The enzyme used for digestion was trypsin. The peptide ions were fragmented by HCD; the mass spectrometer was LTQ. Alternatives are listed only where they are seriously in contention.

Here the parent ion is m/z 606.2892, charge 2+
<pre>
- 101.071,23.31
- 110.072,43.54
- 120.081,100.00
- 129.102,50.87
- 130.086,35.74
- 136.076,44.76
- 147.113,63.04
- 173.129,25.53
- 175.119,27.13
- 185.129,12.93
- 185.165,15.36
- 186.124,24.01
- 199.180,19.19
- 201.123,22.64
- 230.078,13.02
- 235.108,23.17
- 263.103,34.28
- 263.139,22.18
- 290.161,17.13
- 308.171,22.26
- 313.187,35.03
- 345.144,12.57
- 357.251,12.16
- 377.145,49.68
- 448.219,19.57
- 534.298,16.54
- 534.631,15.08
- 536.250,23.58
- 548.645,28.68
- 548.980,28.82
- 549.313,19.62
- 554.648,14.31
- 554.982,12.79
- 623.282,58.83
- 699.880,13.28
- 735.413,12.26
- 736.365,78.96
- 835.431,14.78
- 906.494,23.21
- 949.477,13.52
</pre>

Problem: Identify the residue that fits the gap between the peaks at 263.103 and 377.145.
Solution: Between the peaks lies a gap of 114.042, matching asparagine (N), for which the residue mass is 114.043.

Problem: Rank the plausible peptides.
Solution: FDNVLSGC(cam)TAK
P(correct): 0.99
Other contenders: none close

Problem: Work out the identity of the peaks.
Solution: 147.113 = y1 +K, 536.250 = y5, 623.282 = y6 +S, 736.365 = y7 +L, 835.431 = y8 +V, 949.477 = y9 +N, 263.103 = b2 +FD, 377.145 = b3 +N, 129.102 = y1-H2O, 130.086 = y1-NH3, 201.123 = y2-NH3, 235.108 = a2, 230.078 = internal DN, 120.081 = F immonium

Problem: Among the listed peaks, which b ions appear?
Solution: b2 and b3.

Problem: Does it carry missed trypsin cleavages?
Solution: Missed sites: 0.